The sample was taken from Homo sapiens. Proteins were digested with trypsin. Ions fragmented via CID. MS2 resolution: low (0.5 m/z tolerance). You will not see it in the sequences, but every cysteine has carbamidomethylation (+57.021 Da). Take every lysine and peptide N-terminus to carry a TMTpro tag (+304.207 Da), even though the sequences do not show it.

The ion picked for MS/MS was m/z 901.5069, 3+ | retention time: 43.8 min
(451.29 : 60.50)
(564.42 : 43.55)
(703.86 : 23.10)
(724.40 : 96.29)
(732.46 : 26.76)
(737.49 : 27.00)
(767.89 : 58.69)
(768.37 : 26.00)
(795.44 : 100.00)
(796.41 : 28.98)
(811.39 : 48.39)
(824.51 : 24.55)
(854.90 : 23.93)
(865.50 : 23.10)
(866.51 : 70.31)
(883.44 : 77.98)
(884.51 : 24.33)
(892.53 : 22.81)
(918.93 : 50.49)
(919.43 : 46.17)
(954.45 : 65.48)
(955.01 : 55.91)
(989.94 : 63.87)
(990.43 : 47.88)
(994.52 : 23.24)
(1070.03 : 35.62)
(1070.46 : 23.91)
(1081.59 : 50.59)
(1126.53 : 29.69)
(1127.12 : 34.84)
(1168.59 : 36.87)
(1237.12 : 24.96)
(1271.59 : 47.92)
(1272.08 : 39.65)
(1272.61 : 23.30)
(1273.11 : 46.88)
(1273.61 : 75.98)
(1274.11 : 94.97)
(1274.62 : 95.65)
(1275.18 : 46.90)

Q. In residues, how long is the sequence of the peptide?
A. 20 residues.

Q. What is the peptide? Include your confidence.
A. KSPLGGGGGSGASSQAACLK - secure, 99%

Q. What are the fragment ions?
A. 795.44 (y4), 724.40 (y3), 866.51 (y5), 954.45 (b16++), 989.94 (b17++), 451.29 (y1), 767.89 (b12++), 1081.59 (y7), 918.93 (b15++), 811.39 (b13++), 564.42 (y2), 1168.59 (y8), 1070.03 (b18++), 1126.53 (b19++), 796.41 (y4 isotope), 737.49 (b1), 732.46 (b11++), 824.51 (b2), 854.90 (b14++), 994.52 (y6), 703.86 (b10++)

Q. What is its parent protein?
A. Male-specific lethal 1 homolog (MSL1, Q68DK7), residues 204 to 223.

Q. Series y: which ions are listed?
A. y1, y2, y3, y4, y5, y6, y7 and y8.

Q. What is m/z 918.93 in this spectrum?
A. At m/z 918.93 the ion is b15++, which denotes the first 15 residues (KSPLGGGGGSGASSQ), charge 2+.